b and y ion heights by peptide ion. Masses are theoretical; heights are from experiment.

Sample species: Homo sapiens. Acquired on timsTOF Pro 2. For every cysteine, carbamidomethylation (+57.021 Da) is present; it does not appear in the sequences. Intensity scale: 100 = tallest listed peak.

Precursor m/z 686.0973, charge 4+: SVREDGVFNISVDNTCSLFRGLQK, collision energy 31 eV
- 194.6314, int 12 "y3^2"
- 372.1878, int 35 "b7^2"
- 431.2689, int 31 "y7^2"
- 445.7220, int 25 "b8^2"
- 502.7434, int 38 "b9^2"
- 559.2855, int 46 "b10^2"
- 587.2784, int 28 "b5"
- 601.3780, int 45 "y5"
- 602.8015, int 44 "b11^2"
- 605.3240, int 49 "y10^2"
- 644.2998, int 90 "b6"
- 662.3455, int 30 "y11^2"
- 719.8590, int 48 "y12^2"
- 743.3682, int 78 "b7"
- 748.4464, int 9 "y6"
- 766.8706, int 52 "b14^2"
- 769.3932, int 65 "y13^2"
- 812.9092, int 100 "y14^2"
- 861.5305, int 17 "y7"
- 869.4512, int 31 "y15^2"
- 890.4366, int 29 "b8"
- 926.4727, int 30 "y16^2"
- 948.5625, int 12 "y8"
- 1000.0069, int 30 "y17^2"
- 1004.4796, int 53 "b9"
- 1108.5931, int 27 "y9"
- 1117.5636, int 14 "b10"
- 1209.6409, int 11 "y10"
- 1323.6838, int 36 "y11"
- 1438.7107, int 17 "y12"

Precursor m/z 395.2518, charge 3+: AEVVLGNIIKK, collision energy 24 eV
- 615.4188, int 72 "y5"
- 672.4403, int 64 "y6"
- 683.3723, int 42 "b7"
- 785.5244, int 62 "y7"
- 884.5928, int 100 "y8"

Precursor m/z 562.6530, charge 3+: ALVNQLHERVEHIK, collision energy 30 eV
- 260.1969, int 28 "y2"
- 397.2558, int 17 "y3"
- 453.2456, int 37 "b8^2"
- 524.2883, int 33 "y8^2"
- 526.2984, int 24 "y4"
- 580.8304, int 27 "y9^2"
- 625.3668, int 24 "y5"
- 639.3824, int 35 "b6"
- 644.8597, int 47 "y10^2"
- 645.3517, int 32 "b11^2"
- 701.8811, int 100 "y11^2"
- 713.8811, int 38 "b12^2"
- 751.4153, int 62 "y12^2"
- 776.4413, int 20 "b7"
- 781.4679, int 16 "y6"
- 807.9573, int 38 "y13^2"
- 905.4839, int 12 "b8"
- 910.5105, int 25 "y7"
- 1047.5695, int 19 "y8"
- 1160.6534, int 17 "y9"
- 1288.7120, int 17 "y10"